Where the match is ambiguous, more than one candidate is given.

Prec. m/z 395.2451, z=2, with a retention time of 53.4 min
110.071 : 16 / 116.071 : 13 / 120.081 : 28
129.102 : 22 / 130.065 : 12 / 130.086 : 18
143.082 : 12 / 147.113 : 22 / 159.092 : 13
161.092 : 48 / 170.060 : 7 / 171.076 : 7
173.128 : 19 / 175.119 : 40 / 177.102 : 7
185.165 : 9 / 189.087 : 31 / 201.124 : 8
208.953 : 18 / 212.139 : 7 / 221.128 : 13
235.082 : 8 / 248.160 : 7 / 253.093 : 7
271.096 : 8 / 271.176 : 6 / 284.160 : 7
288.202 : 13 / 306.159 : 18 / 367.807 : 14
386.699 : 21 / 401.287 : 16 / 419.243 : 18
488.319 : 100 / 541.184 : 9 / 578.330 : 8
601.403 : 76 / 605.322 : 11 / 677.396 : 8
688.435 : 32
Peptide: TSLSLLR (prob. 99%)
Calculated monoisotopic mass: 788.4756 Da
Mass error: +0.1 ppm
Intensity explained: 53%
Bonds covered: 6 of 6
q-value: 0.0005
Protein: Uncharacterized conserved protein (A0A0F7SRA6)
Location: 1770-1776
Protein's organism: Phaffia rhodozyma
Measured neutral mass: 788.476 Da
Fragment matches:
| m/z | ion |
|---|---|
| 161.09 | a_2 |
| 171.08 | b_2-H2O |
| 173.13 | int(SL-CO) |
| 175.12 | y_1 |
| 189.09 | b_2 |
| 201.12 | int(SL) |
| 271.18 | y_2-NH3 |
| 284.16 | b_3-H2O |
| 288.20 | y_2 |
| 401.29 | y_3 |
| 488.32 | y_4 |
| 601.40 | y_5 |
| 688.44 | y_6 |

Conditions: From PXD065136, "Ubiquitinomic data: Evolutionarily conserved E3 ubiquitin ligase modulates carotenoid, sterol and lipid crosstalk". Source organism: Phaffia rhodozyma. Conditions of this sample: strain: CBS 6938; material: cells; time: 12 h culture; extract: K-ε-GG ubiquitin remnant peptide enrichment. The sample was digested using trypsin. How were the spectra acquired? On Q Exactive HF-X, using HCD.